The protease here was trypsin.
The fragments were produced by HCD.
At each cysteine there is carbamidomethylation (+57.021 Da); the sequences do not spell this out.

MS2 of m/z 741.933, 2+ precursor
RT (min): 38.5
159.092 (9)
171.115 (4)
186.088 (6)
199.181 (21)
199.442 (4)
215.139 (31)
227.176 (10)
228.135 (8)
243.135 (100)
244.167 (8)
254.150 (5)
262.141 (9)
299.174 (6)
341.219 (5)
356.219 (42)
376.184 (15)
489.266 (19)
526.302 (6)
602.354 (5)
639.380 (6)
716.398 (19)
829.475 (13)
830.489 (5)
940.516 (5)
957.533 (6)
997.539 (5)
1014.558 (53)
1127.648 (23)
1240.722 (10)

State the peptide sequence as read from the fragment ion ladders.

Charge 2+ and m/z 741.933 put the neutral mass of the precursor at 1481.851 Da.

y series | from C-terminus | start H2O + H+ (19.018):
y2 262.141: +243.123 = a gap that may be D + K, or R + S (this step gives no order)
y3 376.184: +114.043 = N
y4 489.266: +113.082 = L/I
y5 602.354: +113.088 = L/I
y6 716.398: +114.044 = N
y7 829.475: +113.077 = L/I
y8 957.533: +128.058 = Q
y9 1014.558: +57.025 = G
y10 1127.648: +113.090 = L/I
y11 1240.722: +113.074 = L/I
MH+ minus the last y ion: 242.14 = a gap that may be E + L/I, or K + N (this step gives no order)

b ions: N-terminus first, starting mass one proton (1.007):
b2 243.135: +242.128 = a gap that may be E + L/I, or K + N (this step gives no order)
b3 356.219: +113.084 = L/I

Combined: [242.128 Da]LLGQLNLLN[243.123 Da]. These steps give only the mass of each gap. Any L could be I.

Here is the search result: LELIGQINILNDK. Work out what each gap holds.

Gap 242.128 -> LE (242.127)
Gap 243.123 -> DK (243.122)
Its calculated mass is 1481.845 Da, and the precursor gives 1481.851.

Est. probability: 0.99
What each peak is: 171.115 internal IG, 186.088 internal GQ, 199.181 internal LI-CO, 215.139 a2, 227.176 internal LI, 228.135 internal IN, 243.135 b2, 262.141 y2, 299.174 internal IGQ, 341.219 internal INI, 356.219 b3, 376.184 y3, 489.266 y4, 602.354 y5, 716.398 y6, 829.475 y7, 940.516 y8-NH3, 957.533 y8, 997.539 y9-NH3, 1014.558 y9, 1127.648 y10, 1240.722 y11